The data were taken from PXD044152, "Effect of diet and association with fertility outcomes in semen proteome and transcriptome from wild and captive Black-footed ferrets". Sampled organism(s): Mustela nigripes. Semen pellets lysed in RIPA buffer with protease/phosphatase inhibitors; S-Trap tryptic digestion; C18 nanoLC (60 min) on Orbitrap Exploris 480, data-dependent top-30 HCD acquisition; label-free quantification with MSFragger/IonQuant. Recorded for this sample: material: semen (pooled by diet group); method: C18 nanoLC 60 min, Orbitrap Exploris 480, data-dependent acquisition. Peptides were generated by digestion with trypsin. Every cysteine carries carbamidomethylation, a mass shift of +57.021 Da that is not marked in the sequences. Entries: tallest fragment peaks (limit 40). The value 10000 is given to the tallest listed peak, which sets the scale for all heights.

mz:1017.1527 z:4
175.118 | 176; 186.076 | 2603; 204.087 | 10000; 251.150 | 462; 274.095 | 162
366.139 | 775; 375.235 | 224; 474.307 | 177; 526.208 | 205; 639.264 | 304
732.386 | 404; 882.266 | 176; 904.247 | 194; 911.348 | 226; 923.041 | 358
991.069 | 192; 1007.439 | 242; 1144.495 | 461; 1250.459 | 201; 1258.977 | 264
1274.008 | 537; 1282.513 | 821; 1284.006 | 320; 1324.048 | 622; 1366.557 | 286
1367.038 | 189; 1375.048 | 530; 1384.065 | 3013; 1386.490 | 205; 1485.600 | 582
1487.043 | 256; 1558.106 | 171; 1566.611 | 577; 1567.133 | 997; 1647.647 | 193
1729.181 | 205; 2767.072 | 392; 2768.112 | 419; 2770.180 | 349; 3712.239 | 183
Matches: {"LHCDSECMTN[Glycan:HexNAc5Hex3]ATHCDEEVSIR": "probable"}
PTMs: an N-glycan of composition HexNAc5Hex3 on N10
Molecular formula: C157H253N37O80S4
Monoisotopic mass: 4064.5749 Da
Backbone bonds with an ion: 8 of 20
Source protein: Titin isoform X1 (LOC101684593, A0A8U0S5D8)
Observed mass: 4064.582 Da
Order not shown by the fragments: L1-H2, C3-D4, S5-T12, C14-D15, S19-I20
What each peak is:
175.118 | 176 (y1); 186.076 | 2603 (HexNAc-H2O oxonium); 204.087 | 10000 (HexNAc oxonium); 251.150 | 462 (b2); 274.095 | 162 (none)
366.139 | 775 (HexHexNAc oxonium); 375.235 | 224 (y3); 474.307 | 177 (y4); 526.208 | 205 (b4); 639.264 | 304 (none)
732.386 | 404 (y6); 882.266 | 176 (none); 904.247 | 194 (none); 911.348 | 226 (none); 923.041 | 358 (Y1^3)
991.069 | 192 (none); 1007.439 | 242 (y8); 1144.495 | 461 (y9); 1250.459 | 201 (none); 1258.977 | 264 (none)
1274.008 | 537 (none); 1282.513 | 821 (Y0^2); 1284.006 | 320 (none); 1324.048 | 622 (none); 1366.557 | 286 (none)
1367.038 | 189 (none); 1375.048 | 530 (none); 1384.065 | 3013 (Y1^2); 1386.490 | 205 (none); 1485.600 | 582 (Y2^2)
1487.043 | 256 (none); 1558.106 | 171 (none); 1566.611 | 577 (Y3^2); 1567.133 | 997 (none); 1647.647 | 193 (Y4^2)
1729.181 | 205 (none); 2767.072 | 392 (Y1); 2768.112 | 419 (none); 2770.180 | 349 (none); 3712.239 | 183 (none)